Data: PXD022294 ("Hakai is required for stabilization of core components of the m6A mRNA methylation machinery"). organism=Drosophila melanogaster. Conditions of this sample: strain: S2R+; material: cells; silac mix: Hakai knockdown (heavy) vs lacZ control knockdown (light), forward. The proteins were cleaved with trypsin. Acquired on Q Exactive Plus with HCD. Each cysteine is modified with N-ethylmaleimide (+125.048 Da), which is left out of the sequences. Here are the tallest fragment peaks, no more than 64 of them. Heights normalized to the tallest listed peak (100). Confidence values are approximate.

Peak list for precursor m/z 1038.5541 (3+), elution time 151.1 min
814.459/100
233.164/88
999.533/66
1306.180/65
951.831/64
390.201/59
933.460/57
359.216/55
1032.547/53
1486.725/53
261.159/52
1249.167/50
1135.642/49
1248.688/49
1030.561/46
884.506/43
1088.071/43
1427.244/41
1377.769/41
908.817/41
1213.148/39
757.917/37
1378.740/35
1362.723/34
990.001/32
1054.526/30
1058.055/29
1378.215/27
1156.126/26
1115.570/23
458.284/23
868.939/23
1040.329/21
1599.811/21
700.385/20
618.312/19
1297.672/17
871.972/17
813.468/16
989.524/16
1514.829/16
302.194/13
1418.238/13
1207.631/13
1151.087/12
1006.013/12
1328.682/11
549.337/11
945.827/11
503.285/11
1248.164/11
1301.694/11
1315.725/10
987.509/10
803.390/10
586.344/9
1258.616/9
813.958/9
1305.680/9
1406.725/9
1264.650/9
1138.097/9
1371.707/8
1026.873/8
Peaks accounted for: y14++ at 814.46 | a2 at 233.16 | y9 at 999.53 | y23++ at 1306.18 | y25+++ at 951.83 | b3 at 390.20 | b16++ at 933.46 | y3 at 359.22 | parent-H2O+++ at 1032.55 | b13 at 1486.73 | b2 at 261.16 | y10 at 1135.64 | y18++ at 1030.56 | y8 at 884.51 | y19++ at 1088.07 | y25++ at 1427.24 | y12 at 1377.77 | y24+++ at 908.82 | y21++ at 1213.15 | y13++ at 757.92 | y24++ at 1362.72 | b17++ at 990.00 | b9 at 1054.53 | b18++ at 1058.06 | b24++ at 1378.22 | y20++ at 1156.13 | b19++ at 1115.57 | y4 at 458.28 | b15++ at 868.94 | b14 at 1599.81 | y6 at 700.39 | b5 at 618.31 | y23-NH3++ at 1297.67 | y15++ at 871.97 | y7 at 813.47 | y26+++ at 989.52 | y13 at 1514.83 | y2 at 302.19 | y25-H2O++ at 1418.24 | b21++ at 1207.63 | b20++ at 1151.09 | b23++ at 1328.68 | b4 at 503.29 | b7 at 803.39 | y5 at 586.34 | b11 at 1258.62 | b25++ at 1406.73 | b22++ at 1264.65 | b12 at 1371.71
Assignment: FIELDANK[Label:13C(6)15N(2)]DGFIDLHELK[Label:13C(6)15N(2)]DALNQVGFK[Label:13C(6)15N(2)]
Estimated probability: 99%
Modifications: a heavy SILAC label on K8, a heavy SILAC label on K18 and a heavy SILAC label on K27; Share of listed intensity explained: 86%; Backbone bonds with an ion: 24 of 26; From protein: Fimbrin (Fim, O61604); Position in protein: 23-49; Organism: Drosophila melanogaster; Precursor neutral mass: 3112.640 Da; Order not fixed by the main ion series: G10-F11, F26-K27